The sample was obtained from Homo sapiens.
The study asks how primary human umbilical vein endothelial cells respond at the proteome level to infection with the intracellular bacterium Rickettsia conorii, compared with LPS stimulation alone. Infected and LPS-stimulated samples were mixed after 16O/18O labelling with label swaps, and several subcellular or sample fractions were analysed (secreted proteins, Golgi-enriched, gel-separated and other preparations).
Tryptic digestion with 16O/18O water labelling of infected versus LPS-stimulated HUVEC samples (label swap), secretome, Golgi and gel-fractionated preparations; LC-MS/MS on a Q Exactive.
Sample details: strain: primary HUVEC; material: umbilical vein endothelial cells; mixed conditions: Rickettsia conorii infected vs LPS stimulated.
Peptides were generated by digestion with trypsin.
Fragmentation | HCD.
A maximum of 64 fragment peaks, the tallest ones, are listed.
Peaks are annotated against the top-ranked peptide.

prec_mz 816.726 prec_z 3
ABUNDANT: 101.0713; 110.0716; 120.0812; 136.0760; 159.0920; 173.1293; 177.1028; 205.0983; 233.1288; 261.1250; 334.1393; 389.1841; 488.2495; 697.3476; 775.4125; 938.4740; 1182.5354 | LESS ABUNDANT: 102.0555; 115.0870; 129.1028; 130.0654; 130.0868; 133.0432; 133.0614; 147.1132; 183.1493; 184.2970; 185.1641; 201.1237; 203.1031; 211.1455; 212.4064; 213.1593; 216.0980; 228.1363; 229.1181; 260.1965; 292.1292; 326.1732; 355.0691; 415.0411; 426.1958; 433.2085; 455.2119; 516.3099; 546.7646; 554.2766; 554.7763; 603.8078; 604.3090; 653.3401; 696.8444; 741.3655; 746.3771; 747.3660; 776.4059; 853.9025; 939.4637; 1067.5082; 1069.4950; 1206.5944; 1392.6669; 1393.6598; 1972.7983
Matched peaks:
101.0713 immonium Q
102.0555 immonium E
120.0812 immonium F
129.1028 y1-H2O
130.0868 y1-NH3
133.0432 immonium C(cam)
136.0760 immonium Y
147.1132 y1
177.1028 a2
205.0983 b2
260.1965 y2
326.1732 int PID
334.1393 b3
433.2085 b4
455.2119 int EPID
516.3099 y4
696.8444 y11^2
775.4125 y6
938.4740 y7
1067.5082 y8
1182.5354 y9
1392.6669 y11
Sequence: GFEVVYMTEPIDEYC(cam)VQQLK (prob. 75%); else GFEVIYMSEPIDEYC(cam)VQQLK (prob. 15%)
Different peptides fit this precursor.
Observed mass: 2447.156 Da